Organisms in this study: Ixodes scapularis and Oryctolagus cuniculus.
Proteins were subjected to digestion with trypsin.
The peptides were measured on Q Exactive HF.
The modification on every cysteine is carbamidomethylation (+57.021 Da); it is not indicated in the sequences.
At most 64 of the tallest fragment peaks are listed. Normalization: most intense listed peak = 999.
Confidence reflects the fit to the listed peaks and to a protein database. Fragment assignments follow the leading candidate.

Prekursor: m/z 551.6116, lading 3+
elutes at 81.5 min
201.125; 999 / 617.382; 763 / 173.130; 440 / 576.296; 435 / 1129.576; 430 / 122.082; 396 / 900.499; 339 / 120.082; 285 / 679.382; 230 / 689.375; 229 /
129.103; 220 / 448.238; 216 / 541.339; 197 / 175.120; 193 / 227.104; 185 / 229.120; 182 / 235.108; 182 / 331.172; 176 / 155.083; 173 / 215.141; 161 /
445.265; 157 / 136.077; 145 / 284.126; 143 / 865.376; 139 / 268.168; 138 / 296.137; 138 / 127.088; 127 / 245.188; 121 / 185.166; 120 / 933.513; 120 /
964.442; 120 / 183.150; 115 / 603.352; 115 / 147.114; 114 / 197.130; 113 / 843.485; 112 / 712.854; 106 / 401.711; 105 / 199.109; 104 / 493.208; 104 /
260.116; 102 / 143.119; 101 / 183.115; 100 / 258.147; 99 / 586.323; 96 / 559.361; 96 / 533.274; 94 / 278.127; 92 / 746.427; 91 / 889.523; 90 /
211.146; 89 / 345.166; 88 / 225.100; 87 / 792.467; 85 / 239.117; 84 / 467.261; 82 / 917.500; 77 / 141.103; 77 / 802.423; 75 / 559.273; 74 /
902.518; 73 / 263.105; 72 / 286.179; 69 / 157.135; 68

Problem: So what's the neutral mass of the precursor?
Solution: From (m/z − 1.00728) × 3 we get 1651.813 Da.

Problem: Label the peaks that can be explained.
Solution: 175.120 -> y(1), 448.238 -> y(3), 576.296 -> y(4), 689.375 -> y(5), 917.500 -> y(7), 1129.576 -> y(9), 712.854 -> y(12)(2+), 229.120 -> b(2), 865.376 -> b(8), 964.442 -> b(9), 559.273 -> y(4)-NH3, 201.125 -> a(2), 278.127 -> int(ASH-H2O), 296.137 -> int(ASH)

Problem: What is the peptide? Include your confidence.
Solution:
1) DLASHPDEVLQCLR | 0.99

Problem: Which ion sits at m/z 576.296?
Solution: The m/z 576.296 peak is y(4), meaning the last 4 residues (QCLR), charge 1+.

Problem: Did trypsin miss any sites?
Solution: No missed cleavages.

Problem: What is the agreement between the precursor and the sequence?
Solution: The expected m/z is 551.6069, making the error +8.6 ppm.